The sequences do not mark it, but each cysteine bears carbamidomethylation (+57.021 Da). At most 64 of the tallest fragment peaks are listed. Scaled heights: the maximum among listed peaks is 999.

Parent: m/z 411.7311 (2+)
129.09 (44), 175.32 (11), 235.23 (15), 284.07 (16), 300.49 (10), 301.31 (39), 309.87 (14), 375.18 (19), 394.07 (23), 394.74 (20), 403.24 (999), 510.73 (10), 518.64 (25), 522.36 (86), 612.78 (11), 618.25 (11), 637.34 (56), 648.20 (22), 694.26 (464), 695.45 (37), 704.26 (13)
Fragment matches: 301.31 is b3, 522.36 is y4, 637.34 is y5, 648.20 is b6, 694.26 is y6, 695.45 is y6 iso1
Interpretation: KGDFSIR (almost certain, 99%)
Modifications: none; Precursor mass error: +9.8 ppm; Intensity explained: 36%; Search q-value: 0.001; Order not fixed by the main ion series: F4-I6

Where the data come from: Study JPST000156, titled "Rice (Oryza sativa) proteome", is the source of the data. Organism(s): Oryza sativa. Sample details: material: undifferentiated cultured cells; extract: tryptic digest; fraction: IEF fraction 5. Proteins were digested with trypsin. Instrument for these spectra: LTQ Orbitrap. MS2 resolution: low (0.5 m/z tolerance).